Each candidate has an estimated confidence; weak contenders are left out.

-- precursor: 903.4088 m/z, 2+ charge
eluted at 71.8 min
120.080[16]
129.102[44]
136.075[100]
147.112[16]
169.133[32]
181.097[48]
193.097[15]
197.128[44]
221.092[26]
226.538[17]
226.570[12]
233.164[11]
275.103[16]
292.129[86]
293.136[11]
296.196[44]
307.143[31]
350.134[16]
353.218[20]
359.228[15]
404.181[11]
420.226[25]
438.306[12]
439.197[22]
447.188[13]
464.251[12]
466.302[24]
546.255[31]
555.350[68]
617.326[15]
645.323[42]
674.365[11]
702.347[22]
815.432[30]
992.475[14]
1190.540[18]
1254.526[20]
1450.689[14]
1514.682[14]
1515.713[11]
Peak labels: [(136.075, "imm(Y)"), (292.129, "b2"), (129.102, "y1-H2O"), (307.143, "y2"), (420.226, "y3"), (439.197, "b3"), (1254.526, "y10"), (1190.540, "y10-CH4SO"), (147.112, "y1"), (275.103, "b2-NH3"), (120.080, "imm(F)"), (1450.689, "y12-CH4SO"), (1514.682, "y12"), (992.475, "y8")]
Possible sequences:
- YQFLDM[+15.9949]DTEQVLC[+57.0215]K (confident, 99%)
Error: +1.0 ppm
Backbone bonds with an ion: 7 of 13
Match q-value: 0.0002
Organism: Fervidobacterium pennivorans

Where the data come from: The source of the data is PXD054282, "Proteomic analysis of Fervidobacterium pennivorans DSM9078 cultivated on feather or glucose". The sample comes from Fervidobacterium pennivorans DSM 9078. Sample conditions: strain: DSM 9078; genome: CP003260. The protease here was trypsin. Source instrument: Orbitrap Exploris 480.